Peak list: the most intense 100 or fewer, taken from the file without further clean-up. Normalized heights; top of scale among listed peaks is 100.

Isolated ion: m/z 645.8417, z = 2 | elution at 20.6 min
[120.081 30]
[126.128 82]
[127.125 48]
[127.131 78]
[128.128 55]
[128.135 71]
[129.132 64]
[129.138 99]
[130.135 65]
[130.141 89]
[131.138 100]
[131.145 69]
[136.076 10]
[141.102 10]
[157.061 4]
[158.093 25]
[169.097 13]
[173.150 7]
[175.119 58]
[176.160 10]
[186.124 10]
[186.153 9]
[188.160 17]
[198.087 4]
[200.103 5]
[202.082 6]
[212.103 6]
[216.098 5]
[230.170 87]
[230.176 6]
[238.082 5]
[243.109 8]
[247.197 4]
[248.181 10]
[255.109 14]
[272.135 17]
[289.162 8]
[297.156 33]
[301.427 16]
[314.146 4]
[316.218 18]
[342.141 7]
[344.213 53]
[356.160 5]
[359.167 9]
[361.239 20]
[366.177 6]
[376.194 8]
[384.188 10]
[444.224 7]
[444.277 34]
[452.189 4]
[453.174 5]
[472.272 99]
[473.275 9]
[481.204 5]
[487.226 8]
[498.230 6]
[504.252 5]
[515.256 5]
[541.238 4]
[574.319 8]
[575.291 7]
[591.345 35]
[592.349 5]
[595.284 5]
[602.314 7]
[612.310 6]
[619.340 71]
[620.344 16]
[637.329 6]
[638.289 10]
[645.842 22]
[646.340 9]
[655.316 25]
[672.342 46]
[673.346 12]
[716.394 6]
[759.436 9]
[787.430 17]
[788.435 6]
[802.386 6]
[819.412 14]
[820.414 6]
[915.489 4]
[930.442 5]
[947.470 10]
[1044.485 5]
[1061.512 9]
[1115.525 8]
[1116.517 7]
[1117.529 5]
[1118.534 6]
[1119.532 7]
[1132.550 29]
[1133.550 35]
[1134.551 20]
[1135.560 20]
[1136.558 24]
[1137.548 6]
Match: (tmt)-NQFPAQSNR
Reliability: 99%
Molecular formula: C52[13C]4H88N17[15N]O17; Calculated mass: 1289.6679 Da; Intensity explained: 81%; Backbone bonds with an ion: 8 of 8; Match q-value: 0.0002; Protein: Acid sphingomyelinase-like phosphodiesterase 3b (Smpdl3b, P58242); Position in protein: 141-149; Taxon: Mus musculus; Order not shown by the fragments: none
Fragment assignments: 175.119 (y1+); 289.162 (y2+); 376.194 (y3+); 504.252 (y4+); 575.291 (y5+); 672.342 (y6+); 819.412 (y7+); 947.470 (y8+); 344.213 (b1+); 472.272 (b2+); 619.340 (b3+); 716.394 (b4+); 787.430 (b5+); 915.489 (b6+); 158.093 (y1-NH3+); 272.135 (y2-NH3+); 359.167 (y3-NH3+); 487.226 (y4-NH3+); 655.316 (y6-NH3+); 802.386 (y7-NH3+); 930.442 (y8-NH3+); 602.314 (b3-NH3+); 316.218 (a1+); 444.277 (a2+); 591.345 (a3+); 759.436 (a5+); 637.329 (precursor-NH3++); 645.842 (precursor++); 141.102 (internal-PA-CO); 169.097 (internal-PA); 198.087 (internal-QS-H2O); 200.103 (internal-AQ); 202.082 (internal-SN); 216.098 (internal-QS); 297.156 (internal-PAQ); 384.188 (internal-PAQS); 444.224 (internal-QFPA); 498.230 (internal-PAQSN); 120.081 (immonium F); 230.170 (cleaved tag); 126.128 (reporter); 127.125 (reporter); 127.131 (reporter); 128.128 (reporter); 128.135 (reporter); 129.132 (reporter); 129.138 (reporter); 130.135 (reporter); 130.141 (reporter); 131.138 (reporter); 131.145 (reporter); 473.275 (b2+ iso1); 592.349 (a3+ iso1); 620.344 (b3+ iso1); 646.340 (precursor++ iso1); 673.346 (y6+ iso1); 788.435 (b5+ iso1); 820.414 (y7+ iso1)

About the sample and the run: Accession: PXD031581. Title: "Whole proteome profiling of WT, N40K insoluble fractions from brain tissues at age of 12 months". The sample originates from Mus musculus. Conditions of this sample: run type: fraction series; material: hippocampus; time: 12 months of age; extract: RIPA-insoluble fraction (8 M urea, 2% SDS); tmt mix: wild type and N40K transgenic; fraction: 36. The protein sample was treated with trypsin for digestion. Measured on Q Exactive HF (HCD).